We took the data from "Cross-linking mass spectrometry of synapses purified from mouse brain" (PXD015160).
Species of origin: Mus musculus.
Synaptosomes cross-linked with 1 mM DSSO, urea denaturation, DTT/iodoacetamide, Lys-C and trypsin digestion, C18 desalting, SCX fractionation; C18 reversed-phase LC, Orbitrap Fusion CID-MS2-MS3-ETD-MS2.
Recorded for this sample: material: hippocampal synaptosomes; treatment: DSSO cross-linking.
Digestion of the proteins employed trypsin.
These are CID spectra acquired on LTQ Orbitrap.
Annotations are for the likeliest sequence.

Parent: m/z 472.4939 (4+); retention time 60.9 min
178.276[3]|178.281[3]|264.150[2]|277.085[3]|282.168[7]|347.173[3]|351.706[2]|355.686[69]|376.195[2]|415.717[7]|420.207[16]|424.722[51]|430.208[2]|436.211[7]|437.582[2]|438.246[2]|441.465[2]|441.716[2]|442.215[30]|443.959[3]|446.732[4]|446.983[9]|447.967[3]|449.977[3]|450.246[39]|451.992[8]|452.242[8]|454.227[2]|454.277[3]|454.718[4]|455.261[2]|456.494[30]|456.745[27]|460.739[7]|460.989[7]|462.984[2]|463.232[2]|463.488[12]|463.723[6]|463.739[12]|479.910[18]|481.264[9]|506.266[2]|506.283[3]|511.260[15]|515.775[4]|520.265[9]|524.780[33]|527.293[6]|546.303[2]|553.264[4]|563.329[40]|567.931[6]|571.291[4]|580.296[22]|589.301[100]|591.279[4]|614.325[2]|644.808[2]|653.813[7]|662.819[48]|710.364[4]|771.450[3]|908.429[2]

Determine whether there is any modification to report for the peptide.
Yes, oxidation on M6.

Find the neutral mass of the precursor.
Evaluating 4 × (m/z − 1.00728) gives 1885.946 Da.

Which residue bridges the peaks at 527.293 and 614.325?
For a gap of 87.032, the match is serine (S), with residue mass 87.032.

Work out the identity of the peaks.
y5++ = 264.150; internal M[+15.9949]E = 277.085; b5++ = 282.168; b6-NH3++ = 347.173; b6++ = 355.686; y7++ = 376.195; y8-H2O++ = 415.717; b7++ = 420.207; y8++ = 424.722; y12+++ = 442.215; b4+ = 450.246; b12+++ = 454.227; b8-H2O++ = 454.718; p-CH4SO++++ = 456.494; p-CH4SO++++ iso1 = 456.745; b8++ = 463.723; y13+++ = 479.910; y9++ = 481.264; b9-H2O++ = 511.260; y10-H2O++ = 515.775; b9++ = 520.265; y10++ = 524.780; y5+ = 527.293; b5-NH3+ = 546.303; b5+ = 563.329; y11-H2O++ = 580.296; y11++ = 589.301; y6+ = 614.325; y12-H2O++ = 653.813; y12++ = 662.819; b6+ = 710.364; b8-H2O+ = 908.429

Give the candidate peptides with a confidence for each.
1) HLAQIM[+15.9949]ESIPHSPGPTR (0.99)